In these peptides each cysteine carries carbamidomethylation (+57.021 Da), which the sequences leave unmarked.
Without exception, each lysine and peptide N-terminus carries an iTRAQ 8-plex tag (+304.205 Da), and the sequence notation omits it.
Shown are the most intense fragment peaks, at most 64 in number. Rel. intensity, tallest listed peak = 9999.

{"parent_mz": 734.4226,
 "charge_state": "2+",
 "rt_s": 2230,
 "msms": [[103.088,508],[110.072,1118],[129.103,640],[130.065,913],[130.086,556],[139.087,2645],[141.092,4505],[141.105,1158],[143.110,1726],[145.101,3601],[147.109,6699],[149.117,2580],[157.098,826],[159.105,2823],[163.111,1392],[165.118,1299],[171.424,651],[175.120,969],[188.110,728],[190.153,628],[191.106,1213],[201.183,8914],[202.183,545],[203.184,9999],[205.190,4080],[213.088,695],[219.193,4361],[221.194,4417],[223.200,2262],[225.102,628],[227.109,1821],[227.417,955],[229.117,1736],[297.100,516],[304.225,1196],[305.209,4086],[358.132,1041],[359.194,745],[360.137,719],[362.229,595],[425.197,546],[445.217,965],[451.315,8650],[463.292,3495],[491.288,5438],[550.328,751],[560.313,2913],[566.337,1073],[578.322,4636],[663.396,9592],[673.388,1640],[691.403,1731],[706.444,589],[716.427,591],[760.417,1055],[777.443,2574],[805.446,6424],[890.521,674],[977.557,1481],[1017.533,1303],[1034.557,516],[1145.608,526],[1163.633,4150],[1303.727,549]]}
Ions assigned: 305.209 whole tag, 451.315 y1, 463.292 a1, 491.288 b1, 550.328 a2, 560.313 b2-H2O, 566.337 y2, 578.322 b2, 663.396 y3, 673.388 b3-H2O, 691.403 b3, 760.417 y4-NH3, 777.443 y4, 805.446 b4, 890.521 y5, 977.557 y6, 1017.533 b6
Putative IDs: {"WSLNPDK": "very high, 99%"}
PTMs: only the fixed ones; Monoisotopic mass: 1466.8343 Da; Intensity explained: 39%; Order not shown by the fragments: none

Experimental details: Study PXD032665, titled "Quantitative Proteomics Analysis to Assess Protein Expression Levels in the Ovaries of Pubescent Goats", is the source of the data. Taxonomy: Capra hircus. Conditions of this sample: strain: Anhui white goat; material: ovary; itraq mix: prepubertal and pubertal ovaries. Proteins were digested with trypsin. Instrument = Q Exactive HF.